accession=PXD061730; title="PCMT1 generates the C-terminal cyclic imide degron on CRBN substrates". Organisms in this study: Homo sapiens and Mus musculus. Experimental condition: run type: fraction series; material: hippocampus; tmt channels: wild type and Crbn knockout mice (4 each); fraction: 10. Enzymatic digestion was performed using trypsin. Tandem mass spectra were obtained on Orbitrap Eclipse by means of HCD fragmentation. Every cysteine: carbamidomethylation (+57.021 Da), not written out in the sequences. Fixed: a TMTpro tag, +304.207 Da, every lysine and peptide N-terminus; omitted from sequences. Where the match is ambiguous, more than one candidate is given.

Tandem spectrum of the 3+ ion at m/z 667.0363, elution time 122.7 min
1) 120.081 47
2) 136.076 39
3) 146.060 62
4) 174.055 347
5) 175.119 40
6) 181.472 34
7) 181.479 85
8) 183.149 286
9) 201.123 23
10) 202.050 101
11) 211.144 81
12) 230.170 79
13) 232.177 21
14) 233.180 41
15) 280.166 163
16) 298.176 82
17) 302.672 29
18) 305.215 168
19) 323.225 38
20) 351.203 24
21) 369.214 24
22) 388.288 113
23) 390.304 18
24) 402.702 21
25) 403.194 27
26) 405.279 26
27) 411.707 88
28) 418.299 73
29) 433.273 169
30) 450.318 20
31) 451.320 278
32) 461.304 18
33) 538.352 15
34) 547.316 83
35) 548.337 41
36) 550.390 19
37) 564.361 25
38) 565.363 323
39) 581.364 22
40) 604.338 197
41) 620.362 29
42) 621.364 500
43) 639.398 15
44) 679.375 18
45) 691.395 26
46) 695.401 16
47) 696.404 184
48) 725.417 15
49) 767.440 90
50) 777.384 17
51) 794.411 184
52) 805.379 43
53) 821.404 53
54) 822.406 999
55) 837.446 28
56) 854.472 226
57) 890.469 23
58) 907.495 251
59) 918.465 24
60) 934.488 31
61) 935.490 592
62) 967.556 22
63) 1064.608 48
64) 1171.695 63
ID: QNGW[+31.9898]LPISAMNK (probable)
PTMs: dioxidation on W4 | Formula: C76[13C]14H145N19[15N]4O25S | Calculated mass: 1998.0854 Da | Explained intensity: 68% | Backbone bonds with an ion: 11 of 11 | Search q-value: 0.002 | Neutral mass: 1998.087 Da
Labelled peaks:
- y1+, 451.320
- y2+, 565.363
- y3+, 696.404
- y4+, 767.440
- y5+, 854.472
- y6+, 967.556
- y7+, 1064.608
- b1+, 433.273
- b2+, 547.316
- b3+, 604.338
- b4+, 822.406
- b5+, 935.490
- y2-NH3+, 548.337
- y3-NH3+, 679.375
- y5-NH3+, 837.446
- b4-NH3+, 805.379
- b5-NH3+, 918.465
- a1+, 405.279
- a4+, 794.411
- a5+, 907.495
- int(LP-CO), 183.149
- int(IS), 201.123
- int(LP), 211.144
- int(PIS-H2O), 280.166
- int(PIS), 298.176
- int(PISA), 369.214
- cleaved tag, 305.215